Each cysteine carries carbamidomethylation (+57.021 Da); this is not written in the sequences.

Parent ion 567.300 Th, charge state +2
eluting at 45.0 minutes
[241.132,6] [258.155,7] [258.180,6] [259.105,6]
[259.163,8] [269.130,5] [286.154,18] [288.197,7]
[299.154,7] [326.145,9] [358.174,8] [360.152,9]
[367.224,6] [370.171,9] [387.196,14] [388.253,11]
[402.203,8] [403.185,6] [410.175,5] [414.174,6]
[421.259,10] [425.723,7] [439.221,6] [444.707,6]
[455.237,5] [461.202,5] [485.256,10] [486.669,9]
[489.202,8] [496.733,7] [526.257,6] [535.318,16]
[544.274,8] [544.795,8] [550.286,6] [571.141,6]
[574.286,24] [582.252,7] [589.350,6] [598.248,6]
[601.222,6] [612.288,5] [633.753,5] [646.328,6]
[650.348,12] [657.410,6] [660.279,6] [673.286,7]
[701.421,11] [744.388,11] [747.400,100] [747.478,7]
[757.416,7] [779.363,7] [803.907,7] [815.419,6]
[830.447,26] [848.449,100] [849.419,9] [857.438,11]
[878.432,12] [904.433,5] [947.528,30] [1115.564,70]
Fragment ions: y7 (747.400), y8 (848.449), y8-H2O (830.447), b2 (286.154), y5 (535.318), b3 (387.196), y6 (650.348), y4 (388.253), internal-PDF (360.152), internal-PDFLA (544.274), a2 (258.155), internal-TPDF (461.202)
Rank 1: WVTPDFLAGK
Confidence: 99%
Modified residues: none; Formula: C55H80N12O14; Theoretical neutral mass: 1132.5917 Da; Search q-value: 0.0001; Source protein: TonB-dependent outer membrane receptor (CCNA_01155, A0A0H3C8S1); Residues: 500-509; Species: Caulobacter vibrioides; Neutral mass: 1132.585 Da; Peptide ends: one end was not made by the enzyme; Order not fixed by the main ion series: W1-V2, L7-K10

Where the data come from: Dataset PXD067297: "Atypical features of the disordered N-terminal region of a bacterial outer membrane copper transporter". The origin of the sample is Caulobacter vibrioides NA1000. Conditions of this sample: strain: NA1000; medium: PYE. Digest: trypsin. Data acquired on timsTOF Pro.